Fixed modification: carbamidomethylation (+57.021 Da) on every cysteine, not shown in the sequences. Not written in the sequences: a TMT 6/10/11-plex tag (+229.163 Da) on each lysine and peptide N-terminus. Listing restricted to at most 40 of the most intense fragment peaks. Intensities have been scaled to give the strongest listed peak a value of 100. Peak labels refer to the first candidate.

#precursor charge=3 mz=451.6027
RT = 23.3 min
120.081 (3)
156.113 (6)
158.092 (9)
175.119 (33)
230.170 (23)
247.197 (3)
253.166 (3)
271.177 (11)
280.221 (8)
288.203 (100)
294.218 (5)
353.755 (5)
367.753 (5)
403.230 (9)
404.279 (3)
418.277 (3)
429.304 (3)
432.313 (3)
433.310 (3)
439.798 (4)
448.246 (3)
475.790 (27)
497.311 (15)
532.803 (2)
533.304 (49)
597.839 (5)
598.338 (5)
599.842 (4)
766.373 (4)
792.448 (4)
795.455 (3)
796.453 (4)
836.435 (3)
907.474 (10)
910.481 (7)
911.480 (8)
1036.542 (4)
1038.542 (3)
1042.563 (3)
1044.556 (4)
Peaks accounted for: y1+ +R 175.119; y2+ +L 288.203; y3+ +D 403.230; y6+ +FTD 766.373; b1++ +K 294.218; b2++ +F 367.753; b3++ +T 418.277; b4++ +D 475.790; b5++ +D 533.304; y1-NH3+ 158.092; y2-NH3+ 271.177; Imm-F 120.081; intact tag 230.170
Putative IDs:
  KFTDDLR | almost certain, 99%
PTMs: only the fixed ones
Elemental formula: C55[13C]8H103N13[15N]2O17
Monoisotopic mass: 1351.7865 Da
Precursor error: -0.2 ppm
Intensity explained: 68%
Bonds covered: 6 of 6
From protein: IQ motif and SEC7 domain-containing protein 1 (Iqsec1, A0A0G2JUG7)
Position in protein: 851-857
Protein's organism: Rattus norvegicus
Neutral mass: 1351.786 Da

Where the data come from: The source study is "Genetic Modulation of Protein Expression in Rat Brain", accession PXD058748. The material is from Rattus norvegicus. The sample: material: whole brain. Proteins were digested with trypsin. The mass spectrometer used was Orbitrap Fusion, with HCD as the fragmentation method.